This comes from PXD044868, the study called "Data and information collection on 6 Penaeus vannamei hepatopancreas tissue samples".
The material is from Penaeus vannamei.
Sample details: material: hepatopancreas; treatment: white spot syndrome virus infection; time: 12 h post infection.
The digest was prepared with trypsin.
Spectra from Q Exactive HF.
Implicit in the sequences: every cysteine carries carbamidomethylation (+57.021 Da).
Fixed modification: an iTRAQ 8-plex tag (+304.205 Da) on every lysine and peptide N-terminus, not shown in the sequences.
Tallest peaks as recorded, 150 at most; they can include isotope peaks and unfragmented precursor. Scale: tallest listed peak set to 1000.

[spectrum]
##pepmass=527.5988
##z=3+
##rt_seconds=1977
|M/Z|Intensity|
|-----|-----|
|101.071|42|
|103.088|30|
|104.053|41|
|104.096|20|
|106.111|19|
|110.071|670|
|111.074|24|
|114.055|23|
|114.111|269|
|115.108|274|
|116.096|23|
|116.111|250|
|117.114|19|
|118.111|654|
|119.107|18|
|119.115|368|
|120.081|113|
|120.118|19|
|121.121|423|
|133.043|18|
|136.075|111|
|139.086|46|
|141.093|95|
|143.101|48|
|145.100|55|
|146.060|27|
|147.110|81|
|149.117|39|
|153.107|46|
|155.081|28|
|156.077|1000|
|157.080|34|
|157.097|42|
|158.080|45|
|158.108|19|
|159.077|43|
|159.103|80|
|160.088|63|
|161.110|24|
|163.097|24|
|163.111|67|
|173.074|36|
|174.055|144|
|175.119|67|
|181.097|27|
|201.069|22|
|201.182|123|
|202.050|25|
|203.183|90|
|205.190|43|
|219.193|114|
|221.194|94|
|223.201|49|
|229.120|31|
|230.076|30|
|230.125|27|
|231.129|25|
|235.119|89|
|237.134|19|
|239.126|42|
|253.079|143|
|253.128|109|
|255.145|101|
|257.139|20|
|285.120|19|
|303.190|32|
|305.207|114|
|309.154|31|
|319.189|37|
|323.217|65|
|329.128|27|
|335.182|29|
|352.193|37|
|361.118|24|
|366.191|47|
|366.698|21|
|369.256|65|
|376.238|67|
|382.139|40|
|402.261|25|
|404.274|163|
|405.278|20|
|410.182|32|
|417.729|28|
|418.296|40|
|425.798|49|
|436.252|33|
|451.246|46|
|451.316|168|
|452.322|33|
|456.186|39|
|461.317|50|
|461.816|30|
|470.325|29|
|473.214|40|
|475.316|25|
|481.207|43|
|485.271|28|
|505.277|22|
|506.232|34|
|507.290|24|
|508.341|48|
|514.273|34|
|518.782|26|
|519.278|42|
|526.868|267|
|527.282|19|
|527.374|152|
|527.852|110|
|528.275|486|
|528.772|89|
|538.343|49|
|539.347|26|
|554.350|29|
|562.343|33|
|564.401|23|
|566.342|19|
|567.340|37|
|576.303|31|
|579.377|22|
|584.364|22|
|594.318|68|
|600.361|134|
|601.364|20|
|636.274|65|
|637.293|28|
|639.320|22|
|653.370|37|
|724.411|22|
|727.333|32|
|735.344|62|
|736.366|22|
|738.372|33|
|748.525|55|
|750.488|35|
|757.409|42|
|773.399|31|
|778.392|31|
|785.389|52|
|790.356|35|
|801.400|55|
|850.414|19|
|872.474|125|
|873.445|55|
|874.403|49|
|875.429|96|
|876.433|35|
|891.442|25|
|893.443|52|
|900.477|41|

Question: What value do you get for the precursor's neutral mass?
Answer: Using (m/z − 1.00728) × 3, the mass is 1579.775 Da.

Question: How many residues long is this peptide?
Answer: It contains 11 residues.

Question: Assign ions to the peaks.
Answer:
- 156.077: y1
- 253.128: y2
- 850.414: y7
- 436.252: b1
- 507.290: b2
- 594.318: b3
- 366.191: b4(2+)
- 451.246: b6(2+)
- 235.119: y2-H2O
- 576.303: b3-H2O
- 104.053: Imm-M
- 110.071: Imm-H
- 136.075: Imm-Y
- 114.111: tag reporter
- 115.108: tag reporter
- 116.111: tag reporter
- 117.114: tag reporter
- 118.111: tag reporter
- 119.107: tag reporter
- 119.115: tag reporter
- 120.118: tag reporter
- 121.121: tag reporter
- 111.074: Imm-H M+1
- 157.080: y1 M+1

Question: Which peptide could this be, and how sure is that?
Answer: MASHIGYYTPH 0.95

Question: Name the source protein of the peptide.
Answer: RING-type domain-containing protein (C7M84_019416, A0A3R7SIQ6), residues 151 to 161.

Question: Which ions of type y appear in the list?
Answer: y1, y2 and y7.

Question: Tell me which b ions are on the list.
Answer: b1, b2, b3, b4 and b6.